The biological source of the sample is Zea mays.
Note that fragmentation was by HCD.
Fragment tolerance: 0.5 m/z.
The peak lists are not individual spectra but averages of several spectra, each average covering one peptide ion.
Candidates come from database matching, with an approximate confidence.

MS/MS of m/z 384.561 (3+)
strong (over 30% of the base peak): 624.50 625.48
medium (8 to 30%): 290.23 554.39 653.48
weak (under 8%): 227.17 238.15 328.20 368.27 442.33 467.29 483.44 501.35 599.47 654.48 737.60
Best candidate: WRPIVLPDR
Confidence: good, 90%
Runners-up: none
Chemical formula: C54H86N16O12
Explained intensity: 14%
Order taken from the database: R2-I4, V5-P7, D8-R9
Fragment ions: 290.23 [y2], 483.44 [y8^2+], 599.47 [y5]